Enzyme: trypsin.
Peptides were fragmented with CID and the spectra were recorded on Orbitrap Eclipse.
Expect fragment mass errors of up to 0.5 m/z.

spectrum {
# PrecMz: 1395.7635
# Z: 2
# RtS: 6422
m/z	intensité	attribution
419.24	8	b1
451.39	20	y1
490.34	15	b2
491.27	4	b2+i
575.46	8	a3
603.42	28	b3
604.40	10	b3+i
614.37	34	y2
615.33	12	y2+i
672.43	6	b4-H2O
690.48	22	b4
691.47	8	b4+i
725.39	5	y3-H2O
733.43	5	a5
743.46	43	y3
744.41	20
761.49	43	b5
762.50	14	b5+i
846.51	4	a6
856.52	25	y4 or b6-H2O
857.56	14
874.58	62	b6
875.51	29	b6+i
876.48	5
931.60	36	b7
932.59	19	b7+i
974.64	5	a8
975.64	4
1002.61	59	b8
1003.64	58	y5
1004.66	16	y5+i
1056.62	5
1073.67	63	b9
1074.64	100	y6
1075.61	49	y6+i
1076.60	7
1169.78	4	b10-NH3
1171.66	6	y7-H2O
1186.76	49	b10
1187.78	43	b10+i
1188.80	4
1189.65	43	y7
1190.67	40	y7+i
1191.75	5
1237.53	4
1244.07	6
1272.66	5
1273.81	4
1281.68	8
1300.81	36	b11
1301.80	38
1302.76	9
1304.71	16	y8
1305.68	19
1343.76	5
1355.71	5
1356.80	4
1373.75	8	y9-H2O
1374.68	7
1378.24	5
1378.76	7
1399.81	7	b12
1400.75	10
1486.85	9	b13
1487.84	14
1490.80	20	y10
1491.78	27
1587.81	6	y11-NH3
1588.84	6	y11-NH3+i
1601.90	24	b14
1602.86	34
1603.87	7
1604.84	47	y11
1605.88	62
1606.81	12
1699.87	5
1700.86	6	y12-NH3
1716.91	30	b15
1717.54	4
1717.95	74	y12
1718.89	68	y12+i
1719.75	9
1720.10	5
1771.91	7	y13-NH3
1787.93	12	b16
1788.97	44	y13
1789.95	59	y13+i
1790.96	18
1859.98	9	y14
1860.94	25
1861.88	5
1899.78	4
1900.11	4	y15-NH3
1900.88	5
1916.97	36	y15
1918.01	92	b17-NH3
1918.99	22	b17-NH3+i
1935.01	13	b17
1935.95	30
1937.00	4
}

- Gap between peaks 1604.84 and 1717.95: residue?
  The residue mass of leucine or isoleucine (L/I) is 113.08, which matches the gap of 113.11.

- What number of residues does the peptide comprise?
  21 residues.

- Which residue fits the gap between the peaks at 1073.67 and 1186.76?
  Difference 113.09, in line with leucine or isoleucine (L/I) (residue mass 113.08).

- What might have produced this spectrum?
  {"[+304.2071]-NALSALGAALNVSDDAFLEYK[+304.2071]": "secure"}

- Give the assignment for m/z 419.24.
  The peak at m/z 419.24 is b1: the first residue (N), charge 1+.